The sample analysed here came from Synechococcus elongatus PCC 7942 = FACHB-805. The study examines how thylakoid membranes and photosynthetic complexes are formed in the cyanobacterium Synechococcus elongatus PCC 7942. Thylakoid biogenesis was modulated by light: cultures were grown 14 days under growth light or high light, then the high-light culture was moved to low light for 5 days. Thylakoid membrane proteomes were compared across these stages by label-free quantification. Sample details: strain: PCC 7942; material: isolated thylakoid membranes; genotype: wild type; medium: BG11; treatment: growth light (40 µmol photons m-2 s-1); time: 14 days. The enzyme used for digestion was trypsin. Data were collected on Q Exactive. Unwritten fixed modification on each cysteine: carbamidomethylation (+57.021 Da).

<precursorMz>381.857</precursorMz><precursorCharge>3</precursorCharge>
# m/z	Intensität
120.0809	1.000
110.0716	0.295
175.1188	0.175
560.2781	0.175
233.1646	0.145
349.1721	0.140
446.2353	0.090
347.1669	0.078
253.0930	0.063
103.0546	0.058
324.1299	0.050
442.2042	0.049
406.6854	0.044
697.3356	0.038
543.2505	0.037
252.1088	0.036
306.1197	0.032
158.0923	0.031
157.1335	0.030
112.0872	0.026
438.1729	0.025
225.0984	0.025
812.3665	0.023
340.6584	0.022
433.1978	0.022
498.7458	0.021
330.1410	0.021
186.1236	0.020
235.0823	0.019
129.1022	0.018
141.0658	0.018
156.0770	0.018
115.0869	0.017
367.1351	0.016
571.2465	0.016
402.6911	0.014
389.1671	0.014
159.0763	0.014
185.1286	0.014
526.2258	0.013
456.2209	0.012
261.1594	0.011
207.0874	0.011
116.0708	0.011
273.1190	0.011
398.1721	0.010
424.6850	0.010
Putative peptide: FLADHNVGDR
How sure: 99%
Other contenders: n/a
Calculated mass: 1142.5469 Da
Matched intensity: 90%
Bonds covered: 8 of 9
Protein's organism: Synechococcus elongatus
Precursor neutral mass: 1142.549 Da
Peak annotations: 175.1188 (y1), 347.1669 (y3), 446.2353 (y4), 560.2781 (y5), 697.3356 (y6), 349.1721 (y6^2), 812.3665 (y7), 406.6854 (y7^2), 442.2042 (y8^2), 498.7458 (y9^2), 261.1594 (b2), 158.0923 (y1-17), 273.1190 (y2-17), 330.1410 (y3-17), 543.2505 (y5-17), 398.1721 (y7-17^2), 433.1978 (y8-18^2), 340.6584 (b6-18^2), 233.1646 (a2), 157.1335 (internal LA-28), 185.1286 (internal LA), 225.0984 (internal DH-28), 252.1088 (internal HN), 253.0930 (internal DH), 324.1299 (internal ADH), 367.1351 (internal DHN), 438.1729 (internal ADHN), 110.0716 (immonium H), 112.0872 (immonium R-17), 120.0809 (immonium F)